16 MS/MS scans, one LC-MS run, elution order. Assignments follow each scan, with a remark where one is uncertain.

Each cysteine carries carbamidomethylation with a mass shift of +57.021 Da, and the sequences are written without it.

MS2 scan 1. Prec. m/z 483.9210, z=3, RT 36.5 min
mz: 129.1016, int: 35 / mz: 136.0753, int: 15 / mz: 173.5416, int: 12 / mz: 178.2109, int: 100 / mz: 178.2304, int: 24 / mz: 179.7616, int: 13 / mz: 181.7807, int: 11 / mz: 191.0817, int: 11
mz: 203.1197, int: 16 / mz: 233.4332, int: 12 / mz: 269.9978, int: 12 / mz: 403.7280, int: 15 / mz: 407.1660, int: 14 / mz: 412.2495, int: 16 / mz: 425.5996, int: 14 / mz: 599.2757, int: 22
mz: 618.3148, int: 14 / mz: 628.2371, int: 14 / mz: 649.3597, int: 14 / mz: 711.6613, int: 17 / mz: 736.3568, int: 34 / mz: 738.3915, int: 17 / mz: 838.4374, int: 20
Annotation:
599.2757	y5
738.3915	b5
129.1016	y1-H2O
136.0753	immonium Y
Best hit: KFK[GG]YGIEEHGK, 0.35; else K[GG]FKYGIEEHGK, 0.25
The peaks do not settle the modification site.

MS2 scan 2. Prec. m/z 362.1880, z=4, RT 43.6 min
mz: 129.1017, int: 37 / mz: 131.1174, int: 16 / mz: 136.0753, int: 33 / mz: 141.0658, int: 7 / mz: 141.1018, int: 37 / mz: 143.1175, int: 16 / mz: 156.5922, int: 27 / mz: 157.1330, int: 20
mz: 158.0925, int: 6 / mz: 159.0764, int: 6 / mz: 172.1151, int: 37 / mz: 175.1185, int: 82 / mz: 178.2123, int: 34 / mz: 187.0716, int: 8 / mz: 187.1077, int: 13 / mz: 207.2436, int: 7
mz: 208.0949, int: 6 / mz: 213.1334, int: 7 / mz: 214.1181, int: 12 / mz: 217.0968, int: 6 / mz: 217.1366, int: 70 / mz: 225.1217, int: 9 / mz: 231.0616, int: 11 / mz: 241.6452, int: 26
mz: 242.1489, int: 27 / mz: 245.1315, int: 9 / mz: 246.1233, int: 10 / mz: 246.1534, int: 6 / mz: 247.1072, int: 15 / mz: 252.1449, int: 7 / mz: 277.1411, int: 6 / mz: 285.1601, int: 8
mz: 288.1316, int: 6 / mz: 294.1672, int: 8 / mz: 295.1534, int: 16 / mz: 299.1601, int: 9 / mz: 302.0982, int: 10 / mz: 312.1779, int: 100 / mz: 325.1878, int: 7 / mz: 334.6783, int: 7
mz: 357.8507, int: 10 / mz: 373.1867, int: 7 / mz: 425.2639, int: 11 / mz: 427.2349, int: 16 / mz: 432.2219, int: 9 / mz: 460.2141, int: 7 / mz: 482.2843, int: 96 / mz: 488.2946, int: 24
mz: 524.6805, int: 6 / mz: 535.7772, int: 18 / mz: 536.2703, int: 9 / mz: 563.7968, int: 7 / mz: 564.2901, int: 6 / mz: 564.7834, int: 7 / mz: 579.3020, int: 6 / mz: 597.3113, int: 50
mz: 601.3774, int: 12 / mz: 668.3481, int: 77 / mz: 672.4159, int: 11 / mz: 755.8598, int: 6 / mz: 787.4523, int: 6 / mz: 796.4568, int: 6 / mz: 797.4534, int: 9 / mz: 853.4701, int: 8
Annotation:
175.1185	y1 +R
312.1779	y2 +H
156.5922	y2^2
425.2639	y3 +I
213.1334	y3^2
482.2843	y4 +G
241.6452	y4^2
597.3113	y5 +D
299.1601	y5^2
668.3481	y6 +A
334.6783	y6^2
245.1315	b2 +ML
373.1867	b3 +Q
158.0925	y1-NH3
294.1672	y2-H2O
295.1534	y2-NH3
579.3020	y5-H2O
217.1366	a2
159.0764	int(AD-CO)
187.0716	int(AD)
242.1489	int(LQ)
136.0753	immonium Y
Best hit: MLQYK[GG]ADGIHR, 0.99

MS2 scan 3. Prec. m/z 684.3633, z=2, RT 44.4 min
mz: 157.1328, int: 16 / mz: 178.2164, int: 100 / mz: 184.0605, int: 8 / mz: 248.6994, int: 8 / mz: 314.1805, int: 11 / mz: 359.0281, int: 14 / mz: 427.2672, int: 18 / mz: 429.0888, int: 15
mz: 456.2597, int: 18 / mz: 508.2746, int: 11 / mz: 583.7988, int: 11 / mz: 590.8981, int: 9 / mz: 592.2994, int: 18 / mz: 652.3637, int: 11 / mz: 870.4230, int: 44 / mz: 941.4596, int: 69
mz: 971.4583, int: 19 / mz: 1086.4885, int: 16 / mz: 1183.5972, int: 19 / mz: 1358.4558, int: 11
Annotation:
456.2597	y4
870.4230	y7 +WNN
941.4596	y8 +A
1183.5972	y9 +K[GG]
592.2994	y9^2
427.2672	b3 +AIK[GG]
157.1328	a2
314.1805	int(K[GG]A)
Best hit: AIK[GG]AWNNPSPR, 0.90

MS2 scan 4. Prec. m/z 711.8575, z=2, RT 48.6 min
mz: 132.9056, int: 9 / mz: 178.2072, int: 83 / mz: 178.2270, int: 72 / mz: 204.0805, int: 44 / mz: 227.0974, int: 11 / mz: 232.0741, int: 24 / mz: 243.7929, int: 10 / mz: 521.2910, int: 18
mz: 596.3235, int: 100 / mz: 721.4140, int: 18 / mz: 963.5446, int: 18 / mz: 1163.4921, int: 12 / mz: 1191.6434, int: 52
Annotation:
521.2910	y5
721.4140	y7 +SI
963.5446	y8 +K[GG]
1191.6434	y10 +PM
596.3235	y10^2
232.0741	b2 +CA
204.0805	a2
Best hit: CAPMK[GG]SISSSLK, 0.90

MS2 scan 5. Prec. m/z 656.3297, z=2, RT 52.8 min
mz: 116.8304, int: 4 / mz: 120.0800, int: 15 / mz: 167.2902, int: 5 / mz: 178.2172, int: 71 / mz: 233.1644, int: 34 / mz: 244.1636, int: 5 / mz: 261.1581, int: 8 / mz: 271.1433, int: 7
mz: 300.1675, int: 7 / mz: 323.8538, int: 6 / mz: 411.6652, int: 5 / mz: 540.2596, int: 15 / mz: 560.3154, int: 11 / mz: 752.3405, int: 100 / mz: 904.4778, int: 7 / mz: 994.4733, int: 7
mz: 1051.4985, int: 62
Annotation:
540.2596	y4
752.3405	y6 +PD
994.4733	y7 +K[GG]
1051.4985	y8 +G
261.1581	b2 +FI
560.3154	b4 +GK[GG]
300.1675	b3-H2O
233.1644	a2
120.0800	immonium F
Best hit: FIGK[GG]PDMAYR, 0.90

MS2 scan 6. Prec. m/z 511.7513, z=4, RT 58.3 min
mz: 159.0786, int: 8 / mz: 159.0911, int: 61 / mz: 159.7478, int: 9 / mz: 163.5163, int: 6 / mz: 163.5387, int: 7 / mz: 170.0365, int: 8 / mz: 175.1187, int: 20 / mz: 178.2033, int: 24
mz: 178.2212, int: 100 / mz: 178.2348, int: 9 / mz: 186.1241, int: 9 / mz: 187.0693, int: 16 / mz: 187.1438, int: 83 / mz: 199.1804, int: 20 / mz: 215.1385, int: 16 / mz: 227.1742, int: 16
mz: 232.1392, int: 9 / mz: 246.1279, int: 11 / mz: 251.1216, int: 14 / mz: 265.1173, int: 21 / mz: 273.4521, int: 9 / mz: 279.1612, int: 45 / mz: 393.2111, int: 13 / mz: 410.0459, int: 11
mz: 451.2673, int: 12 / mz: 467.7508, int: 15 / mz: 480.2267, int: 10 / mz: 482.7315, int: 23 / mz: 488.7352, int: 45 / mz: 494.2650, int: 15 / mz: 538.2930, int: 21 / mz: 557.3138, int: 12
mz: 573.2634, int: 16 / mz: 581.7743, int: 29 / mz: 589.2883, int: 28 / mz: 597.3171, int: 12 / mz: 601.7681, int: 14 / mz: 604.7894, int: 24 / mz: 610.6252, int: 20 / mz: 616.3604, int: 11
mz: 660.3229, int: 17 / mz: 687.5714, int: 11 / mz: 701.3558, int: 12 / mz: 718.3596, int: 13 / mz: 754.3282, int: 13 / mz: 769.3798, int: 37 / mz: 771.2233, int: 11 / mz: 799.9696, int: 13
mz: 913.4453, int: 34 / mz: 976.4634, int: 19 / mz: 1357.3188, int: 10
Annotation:
175.1187	y1 +R
557.3138	y4 +PER
279.1612	y4^2
482.7315	y7^2 +EYD
604.7894	y9^2 +MI
769.3798	y11^2 +SK[GG]
610.6252	y13^3 +YE
215.1385	b2 +TI
187.1438	a2
Best hit: TIYESK[GG]MIEYDPERR, 0.90

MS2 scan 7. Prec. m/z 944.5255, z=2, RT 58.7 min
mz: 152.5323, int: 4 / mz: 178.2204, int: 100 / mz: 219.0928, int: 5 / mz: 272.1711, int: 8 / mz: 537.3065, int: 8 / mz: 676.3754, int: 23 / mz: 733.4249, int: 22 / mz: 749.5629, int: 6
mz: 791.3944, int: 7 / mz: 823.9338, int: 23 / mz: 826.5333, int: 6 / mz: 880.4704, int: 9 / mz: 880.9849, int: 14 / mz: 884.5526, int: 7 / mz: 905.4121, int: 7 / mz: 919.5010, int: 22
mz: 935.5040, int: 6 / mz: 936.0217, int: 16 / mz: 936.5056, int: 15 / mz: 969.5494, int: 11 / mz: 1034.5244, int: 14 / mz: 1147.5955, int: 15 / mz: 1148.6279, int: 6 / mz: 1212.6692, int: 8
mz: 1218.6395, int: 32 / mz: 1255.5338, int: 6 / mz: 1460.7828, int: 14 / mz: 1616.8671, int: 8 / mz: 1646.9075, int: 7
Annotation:
272.1711	y2 +PR
676.3754	y5 +QYL
791.3944	y6 +D
919.5010	y7 +K
1034.5244	y8 +D
1147.5955	y9 +L
1218.6395	y10 +A
1460.7828	y11 +K[GG]
823.9338	y12^2 +W
880.4704	y13^2 +L
969.5494	b7
1212.6692	b9 +KD
1616.8671	b12 +QYL
Best hit: KLWK[GG]ALDKDQYLPR, 0.99

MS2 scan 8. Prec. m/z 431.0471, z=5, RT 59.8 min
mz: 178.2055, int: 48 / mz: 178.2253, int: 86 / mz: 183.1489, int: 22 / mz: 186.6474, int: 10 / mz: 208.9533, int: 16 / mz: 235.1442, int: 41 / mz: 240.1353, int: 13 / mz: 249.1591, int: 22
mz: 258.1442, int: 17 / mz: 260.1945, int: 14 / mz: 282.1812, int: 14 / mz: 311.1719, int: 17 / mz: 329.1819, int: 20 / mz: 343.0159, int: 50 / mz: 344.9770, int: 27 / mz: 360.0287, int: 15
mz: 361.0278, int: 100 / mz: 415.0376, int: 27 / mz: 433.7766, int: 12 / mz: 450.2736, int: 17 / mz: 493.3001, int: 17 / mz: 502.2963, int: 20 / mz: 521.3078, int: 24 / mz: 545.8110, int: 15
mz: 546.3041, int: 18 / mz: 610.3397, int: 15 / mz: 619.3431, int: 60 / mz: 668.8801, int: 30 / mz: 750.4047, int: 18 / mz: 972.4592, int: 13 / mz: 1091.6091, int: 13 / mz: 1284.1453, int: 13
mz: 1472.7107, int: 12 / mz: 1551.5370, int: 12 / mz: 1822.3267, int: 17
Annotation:
260.1945	y2 +IK
502.2963	y7^2
545.8110	y8^2 +S
619.3431	y9^2 +F
668.8801	y10^2 +V
750.4047	y11^2 +Y
258.1442	b2 +EK
610.3397	y9-H2O^2
240.1353	b2-H2O
450.2736	b4-H2O
521.3078	b5-H2O
282.1812	int(PLA)
Best hit: EKPLALYVFSHNHK[GG]LIK, 0.85

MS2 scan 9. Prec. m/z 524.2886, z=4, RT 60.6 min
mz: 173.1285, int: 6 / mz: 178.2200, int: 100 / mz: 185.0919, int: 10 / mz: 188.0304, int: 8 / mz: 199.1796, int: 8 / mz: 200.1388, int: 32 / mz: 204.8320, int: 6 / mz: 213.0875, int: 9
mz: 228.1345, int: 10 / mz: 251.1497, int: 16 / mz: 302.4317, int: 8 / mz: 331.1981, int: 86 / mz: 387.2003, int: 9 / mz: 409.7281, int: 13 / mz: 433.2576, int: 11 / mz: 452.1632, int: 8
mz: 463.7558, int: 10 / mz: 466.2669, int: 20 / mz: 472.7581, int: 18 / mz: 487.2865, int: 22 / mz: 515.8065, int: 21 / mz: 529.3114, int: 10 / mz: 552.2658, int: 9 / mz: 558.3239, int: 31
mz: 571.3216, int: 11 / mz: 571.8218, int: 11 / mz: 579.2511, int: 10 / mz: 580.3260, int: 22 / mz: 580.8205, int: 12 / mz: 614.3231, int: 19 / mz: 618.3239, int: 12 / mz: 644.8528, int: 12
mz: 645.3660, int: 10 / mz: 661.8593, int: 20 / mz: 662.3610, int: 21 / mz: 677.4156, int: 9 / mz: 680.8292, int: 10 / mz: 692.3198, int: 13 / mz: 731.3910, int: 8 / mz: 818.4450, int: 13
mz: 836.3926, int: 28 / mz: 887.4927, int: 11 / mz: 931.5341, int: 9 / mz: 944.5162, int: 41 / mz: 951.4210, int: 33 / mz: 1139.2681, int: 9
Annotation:
331.1981	y3 +PSK
487.2865	y5 +GV
558.3239	y6 +A
887.4927	y8 +SK[GG]
944.5162	y9 +G
472.7581	y9^2
529.3114	y10^2 +I
644.8528	y13^2 +SSG
228.1345	b2 +NL
463.7558	y9-H2O^2
200.1388	a2
387.2003	int(GSK[GG])
Best hit: NLLHSLQSSGIGSK[GG]AGVPSK, 0.90

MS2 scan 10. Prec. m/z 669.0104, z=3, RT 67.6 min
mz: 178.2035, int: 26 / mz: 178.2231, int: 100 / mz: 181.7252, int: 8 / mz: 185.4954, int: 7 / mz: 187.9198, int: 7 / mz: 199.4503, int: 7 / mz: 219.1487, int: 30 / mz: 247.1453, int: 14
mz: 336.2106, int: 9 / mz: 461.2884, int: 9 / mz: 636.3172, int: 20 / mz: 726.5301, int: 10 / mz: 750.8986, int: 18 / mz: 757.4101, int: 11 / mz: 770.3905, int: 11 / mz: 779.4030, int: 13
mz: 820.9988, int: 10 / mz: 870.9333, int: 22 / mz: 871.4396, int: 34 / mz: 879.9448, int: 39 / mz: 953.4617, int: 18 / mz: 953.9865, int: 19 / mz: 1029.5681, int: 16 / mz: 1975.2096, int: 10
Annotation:
779.4030	y6
1029.5681	y8 +HL
750.8986	y11^2 +K[GG]TQ
879.9448	y13^2 +EE
953.4617	y14^2 +F
247.1453	b2 +VF
870.9333	y13-H2O^2
871.4396	y13-NH3^2
219.1487	a2
Best hit: VFEEK[GG]TQHLQELFSR, 0.90

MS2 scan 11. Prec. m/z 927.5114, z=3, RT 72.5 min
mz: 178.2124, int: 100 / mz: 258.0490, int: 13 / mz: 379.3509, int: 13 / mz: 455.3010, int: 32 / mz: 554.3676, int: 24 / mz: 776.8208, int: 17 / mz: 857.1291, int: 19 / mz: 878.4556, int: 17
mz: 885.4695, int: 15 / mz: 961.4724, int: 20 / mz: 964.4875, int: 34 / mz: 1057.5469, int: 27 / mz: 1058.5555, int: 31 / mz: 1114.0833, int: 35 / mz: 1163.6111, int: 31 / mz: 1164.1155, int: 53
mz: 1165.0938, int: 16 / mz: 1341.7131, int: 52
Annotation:
961.4724	y10
1341.7131	y14
964.4875	y19^2
1057.5469	y21^2 +SV
1114.0833	y22^2 +L
1163.6111	y23^2 +V
455.3010	b3 +VLK[GG]
554.3676	b4 +V
1164.1155	y23^2 13C
Best hit: VLK[GG]VLSVCPSNKPAIVEAGGMQALGK, 0.60

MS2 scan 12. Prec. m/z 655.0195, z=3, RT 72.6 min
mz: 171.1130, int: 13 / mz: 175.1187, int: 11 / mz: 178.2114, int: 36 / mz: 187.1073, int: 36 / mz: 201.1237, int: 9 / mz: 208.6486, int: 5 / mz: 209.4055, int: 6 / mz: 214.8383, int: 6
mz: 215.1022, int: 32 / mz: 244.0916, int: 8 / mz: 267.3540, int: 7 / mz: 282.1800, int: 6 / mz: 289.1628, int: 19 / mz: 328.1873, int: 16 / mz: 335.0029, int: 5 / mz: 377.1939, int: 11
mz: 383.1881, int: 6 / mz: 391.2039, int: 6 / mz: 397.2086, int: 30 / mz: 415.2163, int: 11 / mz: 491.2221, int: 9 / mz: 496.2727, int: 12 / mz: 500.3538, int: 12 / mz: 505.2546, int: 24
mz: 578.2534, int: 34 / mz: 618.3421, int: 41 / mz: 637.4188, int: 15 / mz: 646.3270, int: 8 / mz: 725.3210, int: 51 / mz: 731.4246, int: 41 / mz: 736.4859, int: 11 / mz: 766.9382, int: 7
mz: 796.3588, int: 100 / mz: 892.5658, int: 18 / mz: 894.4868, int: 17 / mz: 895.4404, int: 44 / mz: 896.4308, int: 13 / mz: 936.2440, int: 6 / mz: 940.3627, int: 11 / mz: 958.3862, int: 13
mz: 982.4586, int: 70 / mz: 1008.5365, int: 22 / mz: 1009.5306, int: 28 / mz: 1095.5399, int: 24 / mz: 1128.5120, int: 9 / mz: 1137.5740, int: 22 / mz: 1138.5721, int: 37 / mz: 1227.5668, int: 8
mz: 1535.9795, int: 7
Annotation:
175.1187	y1 +R
500.3538	y4 +LVL
637.4188	y5 +H
736.4859	y6 +V
892.5658	y8 +GV
958.3862	b9
1128.5120	b11 +IG
1227.5668	b12 +V
Best hit: M[Oxidation]LGHSADETIGVVHLVLR, 0.90
Further peaks fit a co-eluting peptide: DVLSVAFSSDNR/2 at m/z 655.32, with b2 215.1022, y2 289.1628, b3 328.1873, b4 415.2163, y4 491.2221, y5 578.2534, y6 725.3210, y7 796.3588, y9 982.4586, y10 1095.5399

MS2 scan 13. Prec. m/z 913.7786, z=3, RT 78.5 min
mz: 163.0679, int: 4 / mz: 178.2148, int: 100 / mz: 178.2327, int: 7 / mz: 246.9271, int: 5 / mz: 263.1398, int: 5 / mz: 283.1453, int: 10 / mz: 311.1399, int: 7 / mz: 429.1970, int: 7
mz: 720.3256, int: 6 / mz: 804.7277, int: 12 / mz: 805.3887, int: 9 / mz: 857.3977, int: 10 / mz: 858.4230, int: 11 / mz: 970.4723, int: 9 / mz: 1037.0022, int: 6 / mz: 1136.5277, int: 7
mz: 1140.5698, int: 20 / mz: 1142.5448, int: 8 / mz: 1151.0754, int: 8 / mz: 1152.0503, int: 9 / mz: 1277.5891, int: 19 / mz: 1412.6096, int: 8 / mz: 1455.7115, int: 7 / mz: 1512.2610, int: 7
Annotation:
720.3256	y6
857.3977	y7 +H
429.1970	y7^2
970.4723	y8 +L
1140.5698	y10 +GL
1455.7115	y13 +DSL
858.4230	y15^2 +FI
1037.0022	y17^2 +K[GG]D
1151.0754	y19^2 +NN
311.1399	b2 +FY
1142.5448	y19-NH3^2
283.1453	a2
Best hit: FYQNNK[GG]DFIDSLGLLHEQNMAK, 0.90

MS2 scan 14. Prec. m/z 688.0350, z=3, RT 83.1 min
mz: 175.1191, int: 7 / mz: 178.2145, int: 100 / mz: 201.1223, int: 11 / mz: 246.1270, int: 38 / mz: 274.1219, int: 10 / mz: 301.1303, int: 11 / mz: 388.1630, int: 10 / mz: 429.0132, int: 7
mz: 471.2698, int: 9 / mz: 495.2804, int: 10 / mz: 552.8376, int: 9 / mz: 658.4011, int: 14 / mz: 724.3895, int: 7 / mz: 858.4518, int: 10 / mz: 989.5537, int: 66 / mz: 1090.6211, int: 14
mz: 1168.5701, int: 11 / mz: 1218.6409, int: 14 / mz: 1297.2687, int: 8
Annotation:
175.1191	y1 +R
658.4011	y5
989.5537	y8 +PSF
495.2804	y8^2
274.1219	b2 +CI
388.1630	b3 +N
246.1270	a2
Best hit: CINITK[GG]QTPSFWILAR, 0.90

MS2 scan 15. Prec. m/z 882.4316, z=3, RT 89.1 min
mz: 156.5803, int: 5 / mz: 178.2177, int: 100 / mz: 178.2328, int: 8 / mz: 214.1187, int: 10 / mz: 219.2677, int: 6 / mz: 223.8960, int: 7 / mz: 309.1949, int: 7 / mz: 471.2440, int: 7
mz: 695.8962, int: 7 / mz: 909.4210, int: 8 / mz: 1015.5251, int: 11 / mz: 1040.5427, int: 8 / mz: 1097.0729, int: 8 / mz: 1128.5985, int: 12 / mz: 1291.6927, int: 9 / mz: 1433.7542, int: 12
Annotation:
1015.5251	y8
1128.5985	y9 +I
1291.6927	y10 +Y
1433.7542	y12 +AA
214.1187	b2 +VN
Best hit: VNAQAAAYEYMAAYIENAK[GG]QVGR, 0.60

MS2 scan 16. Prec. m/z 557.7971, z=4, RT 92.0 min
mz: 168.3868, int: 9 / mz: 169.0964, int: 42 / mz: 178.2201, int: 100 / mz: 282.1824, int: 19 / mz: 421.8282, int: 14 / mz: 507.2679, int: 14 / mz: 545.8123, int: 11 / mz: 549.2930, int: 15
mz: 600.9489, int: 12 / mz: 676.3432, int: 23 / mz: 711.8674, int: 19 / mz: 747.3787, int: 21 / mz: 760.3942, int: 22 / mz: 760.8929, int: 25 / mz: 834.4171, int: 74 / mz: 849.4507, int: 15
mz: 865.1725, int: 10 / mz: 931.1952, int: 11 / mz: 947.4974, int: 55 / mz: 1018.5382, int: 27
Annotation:
849.4507	y6
676.3432	y10^2
711.8674	y11^2 +A
760.3942	y12^2 +P
507.2679	y12^3
1018.5382	b17-H2O^2
282.1824	int(LPA)
760.8929	y12^2 13C
Best hit: FFVTTLPAFFHAK[GG]DGIFR, 0.60

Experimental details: The sample was obtained from Homo sapiens. Conditions of this sample: strain: HEK293T; material: cells; genotype: mysterin RZ finger mutant (H4509A) overexpression; extract: K-ε-GG ubiquitin remnant peptide enrichment. The peptides result from digestion with trypsin. Spectra were acquired by HCD fragmentation; the instrument was Orbitrap Fusion Lumos.